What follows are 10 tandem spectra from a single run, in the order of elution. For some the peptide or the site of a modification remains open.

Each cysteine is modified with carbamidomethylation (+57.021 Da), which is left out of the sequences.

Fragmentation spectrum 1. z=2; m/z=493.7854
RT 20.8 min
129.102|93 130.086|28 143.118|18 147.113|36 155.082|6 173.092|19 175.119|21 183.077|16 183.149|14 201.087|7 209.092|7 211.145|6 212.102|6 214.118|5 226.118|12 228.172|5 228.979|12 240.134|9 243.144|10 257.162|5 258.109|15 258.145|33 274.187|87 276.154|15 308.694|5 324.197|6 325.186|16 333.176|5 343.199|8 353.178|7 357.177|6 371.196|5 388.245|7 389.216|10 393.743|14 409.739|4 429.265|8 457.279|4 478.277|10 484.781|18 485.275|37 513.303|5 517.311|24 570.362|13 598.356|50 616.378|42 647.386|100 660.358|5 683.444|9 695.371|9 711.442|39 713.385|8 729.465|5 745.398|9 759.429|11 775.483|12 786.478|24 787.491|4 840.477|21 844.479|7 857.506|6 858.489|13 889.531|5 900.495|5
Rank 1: not identified
Precursor neutral mass: 985.556 Da

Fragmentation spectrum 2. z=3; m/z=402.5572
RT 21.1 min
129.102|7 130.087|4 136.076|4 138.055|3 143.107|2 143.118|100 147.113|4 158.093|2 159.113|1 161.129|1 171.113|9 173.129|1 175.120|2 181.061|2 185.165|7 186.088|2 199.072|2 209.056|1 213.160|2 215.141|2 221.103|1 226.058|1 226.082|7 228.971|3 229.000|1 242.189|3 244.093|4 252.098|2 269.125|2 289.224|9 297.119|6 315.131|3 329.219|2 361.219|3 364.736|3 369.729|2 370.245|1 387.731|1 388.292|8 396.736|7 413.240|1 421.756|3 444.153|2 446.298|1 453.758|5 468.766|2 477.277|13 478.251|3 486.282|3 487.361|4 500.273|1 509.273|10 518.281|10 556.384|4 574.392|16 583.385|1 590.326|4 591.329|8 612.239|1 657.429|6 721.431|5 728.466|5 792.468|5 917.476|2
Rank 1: GIENAM[Oxidation]SVVK[Methyl]K 0.85 / something unlisted 0.15
Share of listed intensity explained: 74%
Precursor neutral mass: 1204.650 Da
Ion assignments: 129.102 y1-H2O | 130.087 y1-NH3 | 143.118 a2 | 147.113 y1 | 158.093 int(NA-CO) | 171.113 b2 | 186.088 int(NA) | 226.082 int(EN-H2O) | 242.189 int(VK[Methyl]) | 244.093 int(EN) | 289.224 y2 | 297.119 int(ENA-H2O) | 315.131 int(ENA) | 329.219 y6-CH4SO++ | 361.219 y6++ | 364.736 y7-CH4SO++ | 387.731 y7-H2O++ | 388.292 y3 | 396.736 y7++ | 453.758 y8++ | 486.282 y9-CH4SO++ | 487.361 y4 | 509.273 y9-H2O++ | 518.281 y9++ | 556.384 y5-H2O | 574.392 y5 | 657.429 y6-CH4SO | 721.431 y6 | 728.466 y7-CH4SO | 792.468 y7

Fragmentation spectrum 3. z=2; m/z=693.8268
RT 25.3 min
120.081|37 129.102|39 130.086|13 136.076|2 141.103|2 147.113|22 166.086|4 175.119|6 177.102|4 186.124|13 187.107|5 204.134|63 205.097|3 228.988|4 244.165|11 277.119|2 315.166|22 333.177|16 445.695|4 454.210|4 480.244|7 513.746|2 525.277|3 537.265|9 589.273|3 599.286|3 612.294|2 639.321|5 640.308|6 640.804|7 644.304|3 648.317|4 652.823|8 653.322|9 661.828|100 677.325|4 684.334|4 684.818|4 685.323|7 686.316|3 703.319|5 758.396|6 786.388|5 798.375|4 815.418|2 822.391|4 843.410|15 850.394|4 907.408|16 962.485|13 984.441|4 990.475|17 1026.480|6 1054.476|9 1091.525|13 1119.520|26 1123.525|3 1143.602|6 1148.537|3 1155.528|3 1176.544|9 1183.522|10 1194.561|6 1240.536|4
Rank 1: no confident match
Precursor neutral mass: 1385.639 Da

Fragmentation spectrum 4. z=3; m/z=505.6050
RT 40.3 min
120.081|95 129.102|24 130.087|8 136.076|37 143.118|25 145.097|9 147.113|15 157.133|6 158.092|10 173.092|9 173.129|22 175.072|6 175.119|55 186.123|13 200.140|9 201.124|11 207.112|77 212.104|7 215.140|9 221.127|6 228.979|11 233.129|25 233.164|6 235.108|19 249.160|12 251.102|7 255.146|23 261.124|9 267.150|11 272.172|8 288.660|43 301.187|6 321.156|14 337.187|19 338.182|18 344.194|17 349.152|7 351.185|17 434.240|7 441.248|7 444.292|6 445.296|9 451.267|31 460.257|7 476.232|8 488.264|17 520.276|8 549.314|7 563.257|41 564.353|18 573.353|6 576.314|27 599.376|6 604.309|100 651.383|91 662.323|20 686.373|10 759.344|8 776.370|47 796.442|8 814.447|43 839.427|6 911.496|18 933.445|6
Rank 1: SGK[Methyl]GPYPYTVLYR 0.80 / something unlisted 0.20
Precursor neutral mass: 1513.793 Da
Ion assignments: 136.076 immonium Y | 158.092 y1-NH3 | 175.119 y1 | 221.127 b5++ | 321.156 y2-NH3 | 338.182 y2 | 344.194 b4 | 351.185 b7++ | 434.240 y3-NH3 | 441.248 b5 | 451.267 y3 | 460.257 int(K[Methyl]GPY) | 576.314 a6 | 604.309 b6 | 651.383 y5 | 796.442 y6-H2O | 814.447 y6 | 911.496 y7

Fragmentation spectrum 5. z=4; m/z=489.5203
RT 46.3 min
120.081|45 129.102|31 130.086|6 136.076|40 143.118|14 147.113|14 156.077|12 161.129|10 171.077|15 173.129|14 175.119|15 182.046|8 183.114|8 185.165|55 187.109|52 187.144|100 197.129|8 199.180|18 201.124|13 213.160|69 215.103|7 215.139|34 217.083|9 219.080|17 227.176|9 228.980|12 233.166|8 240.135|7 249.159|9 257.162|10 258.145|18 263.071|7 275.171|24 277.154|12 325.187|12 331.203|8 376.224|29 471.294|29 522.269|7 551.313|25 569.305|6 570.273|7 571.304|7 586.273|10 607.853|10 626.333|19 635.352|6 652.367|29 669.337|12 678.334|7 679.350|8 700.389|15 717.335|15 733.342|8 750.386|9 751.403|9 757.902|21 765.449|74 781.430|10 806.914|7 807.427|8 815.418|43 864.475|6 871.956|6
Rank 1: VILDDNALYRHEE[Methyl]LLK 0.30 / VILDDNALYRHE[Methyl]ELLK 0.30 / VILDDNALYR[Methyl]HEELLK 0.25 / something unlisted 0.15
Positional isomers that this scan does not fully resolve.
Precursor neutral mass: 1954.052 Da
Ion assignments under the best match: 129.102 y1-H2O | 130.086 y1-NH3 | 136.076 immonium Y | 147.113 y1 | 185.165 a2 | 187.144 y3++ | 213.160 b2 | 586.273 int(YRHE) | 607.853 y9++ | 700.389 y11++ | 757.902 y12++ | 815.418 y13++ | 871.956 y14++

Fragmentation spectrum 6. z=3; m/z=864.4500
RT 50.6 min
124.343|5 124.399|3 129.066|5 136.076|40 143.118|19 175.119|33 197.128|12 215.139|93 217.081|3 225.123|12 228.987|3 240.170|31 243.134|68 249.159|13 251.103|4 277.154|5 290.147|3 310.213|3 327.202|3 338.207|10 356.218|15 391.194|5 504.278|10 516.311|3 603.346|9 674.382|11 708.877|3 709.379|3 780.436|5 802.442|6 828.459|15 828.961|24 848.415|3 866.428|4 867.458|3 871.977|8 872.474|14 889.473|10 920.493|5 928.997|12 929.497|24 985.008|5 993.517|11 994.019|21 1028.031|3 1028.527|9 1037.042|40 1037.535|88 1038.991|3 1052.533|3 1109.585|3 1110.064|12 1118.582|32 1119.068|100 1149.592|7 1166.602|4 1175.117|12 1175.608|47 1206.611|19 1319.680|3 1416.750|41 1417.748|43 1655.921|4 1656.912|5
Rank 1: EIIYSENSPKPIGP[Oxidation]YSQAVLVDR 0.15 / EIIYSENSPKP[Oxidation]IGPYSQAVLVDR 0.10 / EIIYSENSP[Oxidation]KPIGPYSQAVLVDR 0.10 / something unlisted 0.65
Positional isomers that this scan does not fully resolve.
Precursor neutral mass: 2590.328 Da
Ion assignments under the best match: 136.076 immonium Y | 175.119 y1 | 215.139 a2 | 217.081 int(SE) | 225.123 b2-H2O | 243.134 b2 | 249.159 int(IY-CO) | 251.103 int(YS) | 277.154 int(IY) | 290.147 y2 | 338.207 b3-H2O | 356.218 b3 | 828.459 y15++ | 828.961 y15++ 13C | 871.977 y16++ | 872.474 y16++ 13C | 920.493 y17-NH3++ | 928.997 y17++ | 929.497 y17++ 13C | 985.008 y18-NH3++ | 993.517 y18++ | 994.019 y18++ 13C | 1028.031 y19-H2O++ | 1028.527 y19-NH3++ | 1037.042 y19++ | 1037.535 y19++ 13C | 1110.064 y20-NH3++ | 1166.602 y21-NH3++ | 1175.117 y21++ | 1655.921 y15 | 1656.912 y15 13C

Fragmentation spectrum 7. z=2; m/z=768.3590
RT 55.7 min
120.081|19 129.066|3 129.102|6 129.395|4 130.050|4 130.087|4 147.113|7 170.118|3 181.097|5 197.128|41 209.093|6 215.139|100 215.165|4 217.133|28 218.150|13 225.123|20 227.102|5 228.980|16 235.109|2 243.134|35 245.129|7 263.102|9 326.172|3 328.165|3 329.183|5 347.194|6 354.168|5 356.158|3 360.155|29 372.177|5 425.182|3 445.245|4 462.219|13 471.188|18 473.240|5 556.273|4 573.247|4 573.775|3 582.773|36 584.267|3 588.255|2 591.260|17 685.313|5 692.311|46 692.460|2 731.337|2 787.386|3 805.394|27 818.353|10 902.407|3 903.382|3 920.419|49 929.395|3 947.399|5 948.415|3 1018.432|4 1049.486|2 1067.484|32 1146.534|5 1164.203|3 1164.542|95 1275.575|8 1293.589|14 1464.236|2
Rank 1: EIEPFDLSE[Methyl]DEAK 0.30 / something unlisted 0.70
Precursor neutral mass: 1534.703 Da
Ion assignments: 120.081 immonium F | 129.102 y1-H2O | 130.087 y1-NH3 | 147.113 y1 | 209.093 int(EP-H2O) | 215.139 a2 | 217.133 int(PF-CO) | 218.150 y2 | 225.123 b2-H2O | 227.102 int(EP) | 235.109 int(FD-CO) | 243.134 b2 | 245.129 int(PF) | 263.102 int(FD) | 329.183 y3-H2O | 347.194 y3 | 354.168 b3-H2O | 360.155 int(PFD) | 372.177 b3 | 462.219 y4 | 473.240 int(PFDL) | 573.775 y10-H2O++ | 582.773 y10++ | 588.255 y5-NH3 | 692.311 y6 | 787.386 y7-H2O | 805.394 y7 | 902.407 y8-H2O | 920.419 y8 | 1049.486 y9-H2O | 1067.484 y9 | 1146.534 y10-H2O | 1164.542 y10 | 1275.575 y11-H2O | 1293.589 y11

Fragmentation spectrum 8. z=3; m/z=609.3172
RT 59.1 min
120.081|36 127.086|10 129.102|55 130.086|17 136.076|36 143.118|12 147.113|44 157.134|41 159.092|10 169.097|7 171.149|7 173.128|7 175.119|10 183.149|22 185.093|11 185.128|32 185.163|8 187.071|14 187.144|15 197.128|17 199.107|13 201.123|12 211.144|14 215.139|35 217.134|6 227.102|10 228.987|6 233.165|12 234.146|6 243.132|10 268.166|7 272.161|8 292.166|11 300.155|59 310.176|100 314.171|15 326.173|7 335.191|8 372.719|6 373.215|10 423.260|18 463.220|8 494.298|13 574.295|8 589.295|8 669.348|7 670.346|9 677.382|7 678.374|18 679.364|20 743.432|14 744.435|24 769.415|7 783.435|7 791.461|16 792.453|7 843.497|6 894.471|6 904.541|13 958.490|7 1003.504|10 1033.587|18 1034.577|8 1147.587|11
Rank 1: not identified
Precursor neutral mass: 1824.930 Da

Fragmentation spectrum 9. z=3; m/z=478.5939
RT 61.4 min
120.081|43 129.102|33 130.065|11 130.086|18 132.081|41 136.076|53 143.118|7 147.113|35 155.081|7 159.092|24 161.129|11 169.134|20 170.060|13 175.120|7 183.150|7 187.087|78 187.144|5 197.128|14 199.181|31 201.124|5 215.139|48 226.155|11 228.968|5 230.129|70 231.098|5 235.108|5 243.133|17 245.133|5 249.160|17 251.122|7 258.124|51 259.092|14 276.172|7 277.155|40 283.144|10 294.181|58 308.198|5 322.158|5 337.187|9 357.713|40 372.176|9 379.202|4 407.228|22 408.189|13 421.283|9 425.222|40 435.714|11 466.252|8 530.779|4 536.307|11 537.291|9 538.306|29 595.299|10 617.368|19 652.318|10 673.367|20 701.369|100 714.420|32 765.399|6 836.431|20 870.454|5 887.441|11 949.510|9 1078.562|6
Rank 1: unknown
Precursor neutral mass: 1432.760 Da

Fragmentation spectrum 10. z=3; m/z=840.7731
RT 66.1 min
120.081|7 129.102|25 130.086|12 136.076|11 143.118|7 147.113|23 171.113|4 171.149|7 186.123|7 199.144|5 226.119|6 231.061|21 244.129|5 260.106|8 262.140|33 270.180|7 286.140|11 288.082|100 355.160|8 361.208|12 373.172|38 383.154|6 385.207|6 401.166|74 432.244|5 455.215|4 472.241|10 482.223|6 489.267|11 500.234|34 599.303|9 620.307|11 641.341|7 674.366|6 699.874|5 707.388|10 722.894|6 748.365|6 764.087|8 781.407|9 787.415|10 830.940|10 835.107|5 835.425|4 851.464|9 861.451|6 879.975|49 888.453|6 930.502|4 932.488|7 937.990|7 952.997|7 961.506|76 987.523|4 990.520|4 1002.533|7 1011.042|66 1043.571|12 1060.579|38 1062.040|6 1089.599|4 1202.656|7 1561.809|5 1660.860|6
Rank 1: DDGLVVYGKEEINK[Methyl]ALQMGAIDK 0.70 / something unlisted 0.30
Precursor neutral mass: 2519.297 Da
Ion assignments: 129.102 y1-H2O | 130.086 y1-NH3 | 136.076 immonium Y | 143.118 int(GL-CO) | 147.113 y1 | 171.113 int(GL) | 171.149 int(VV-CO) | 186.123 int(GK) | 199.144 int(VV) | 231.061 b2 | 244.129 y2-H2O | 260.106 int(QM) | 262.140 y2 | 270.180 int(GLV) | 286.140 int(DGL) | 288.082 b3 | 373.172 a4 | 383.154 b4-H2O | 385.207 int(DGLV) | 401.166 b4 | 472.241 a5 | 482.223 b5-H2O | 500.234 b5 | 599.303 b6 | 722.894 y13++ | 764.087 y21+++ | 787.415 y14++ | 851.464 y15++ | 879.975 b16++ | 952.997 y17-NH3++ | 961.506 y17++ | 1002.533 y18-NH3++ | 1011.042 y18++ | 1060.579 y19++ | 1202.656 y11

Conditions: Experimental condition: organism: Metallosphaera javensis; material: whole cells; treatment: none (host monoculture). The digest was prepared with trypsin. MS2 spectra: HCD, acquired on Orbitrap Exploris 480.